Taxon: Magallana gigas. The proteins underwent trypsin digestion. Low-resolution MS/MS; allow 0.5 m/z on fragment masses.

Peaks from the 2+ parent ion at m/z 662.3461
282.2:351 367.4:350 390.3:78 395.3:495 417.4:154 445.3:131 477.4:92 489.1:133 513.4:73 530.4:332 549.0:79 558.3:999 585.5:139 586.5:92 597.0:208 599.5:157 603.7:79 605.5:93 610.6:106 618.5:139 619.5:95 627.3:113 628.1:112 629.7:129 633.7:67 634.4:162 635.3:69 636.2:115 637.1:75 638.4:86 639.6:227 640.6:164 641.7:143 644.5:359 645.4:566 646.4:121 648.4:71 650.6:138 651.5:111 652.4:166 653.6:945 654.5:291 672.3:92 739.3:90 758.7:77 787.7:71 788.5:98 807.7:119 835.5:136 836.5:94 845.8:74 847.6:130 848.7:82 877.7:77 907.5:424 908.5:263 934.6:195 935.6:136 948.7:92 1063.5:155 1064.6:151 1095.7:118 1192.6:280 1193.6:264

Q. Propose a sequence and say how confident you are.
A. VGIFPASYVEEI
Confidence: 99%

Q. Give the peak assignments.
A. 390.3 y3; 489.1 y4; 652.4 y5; 739.3 y6; 907.5 y8; 417.4 b4; 585.5 b6; 672.3 b7; 835.5 b8; 934.6 b9; 1063.5 b10; 1192.6 b11; 634.4 y5-H2O; 653.6 precursor-H2O++; 635.3 y5-H2O isotope; 836.5 b8 isotope; 908.5 y8 isotope; 935.6 b9 isotope; 1193.6 b11 isotope

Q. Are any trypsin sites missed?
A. Zero missed sites.

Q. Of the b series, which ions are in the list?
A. b4, b6, b7, b8, b9, b10 and b11.